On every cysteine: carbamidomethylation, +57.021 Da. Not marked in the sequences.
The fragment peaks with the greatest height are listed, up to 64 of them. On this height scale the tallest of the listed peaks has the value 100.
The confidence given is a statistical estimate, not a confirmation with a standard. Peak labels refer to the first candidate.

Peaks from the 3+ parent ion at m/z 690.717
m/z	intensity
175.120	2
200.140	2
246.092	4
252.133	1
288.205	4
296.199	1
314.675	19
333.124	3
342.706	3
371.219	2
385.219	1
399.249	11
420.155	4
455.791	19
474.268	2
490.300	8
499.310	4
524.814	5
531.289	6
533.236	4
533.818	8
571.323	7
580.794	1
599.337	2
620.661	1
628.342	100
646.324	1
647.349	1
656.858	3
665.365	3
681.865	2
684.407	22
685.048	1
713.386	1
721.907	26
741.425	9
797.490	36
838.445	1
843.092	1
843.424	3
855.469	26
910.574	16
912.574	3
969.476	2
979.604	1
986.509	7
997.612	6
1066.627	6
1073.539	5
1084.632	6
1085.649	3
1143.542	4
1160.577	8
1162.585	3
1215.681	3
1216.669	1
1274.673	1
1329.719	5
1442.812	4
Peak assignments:
175.12: y1
246.09: int. MN
288.21: y2
314.68: y6^2+
333.12: int. SMN
342.71: b6^2+
371.22: y7^2+
385.22: b3
399.25: b7^2+
420.16: int. SSMN
455.79: b8^2+
474.27: y4
490.30: b9-H2O^2+
499.31: b9^2+
531.29: y5
533.82: b10-H2O^2+
571.32: b5
580.79: y11^2+
599.34: b11-H2O^2+
628.34: y6
656.86: b12-NH3^2+
665.37: b12^2+
684.41: b6
685.05: precursor-NH3^3+
713.39: b13-NH3^2+
721.91: b13^2+
741.43: y7
797.49: b7
838.45: y8-NH3
855.47: y8
910.57: b8
969.48: y9-NH3
979.60: b9-H2O
986.51: y9
997.61: b9
1066.63: b10-H2O
1073.54: y10
1084.63: b10
1143.54: y11-NH3
1160.58: y11
1215.68: b11
1329.72: b12
1442.81: b13
Peptide call: RLDSVLLLSSMNLPGGELR
Assignment confidence: almost certain, 99%
Mods: none
Chemical formula: C89H156N26O28S
Theoretical neutral mass: 2069.1303 Da
Intensity explained: 92%
Source protein: Exosome complex component RRP4 (EXOSC2, Q13868)
Location: 103-121
Organism: Homo sapiens
Order not shown by the fragments: R1-D3, S4-V5, G16-E17

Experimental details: Sampled organism(s): Homo sapiens. Ions fragmented via HCD.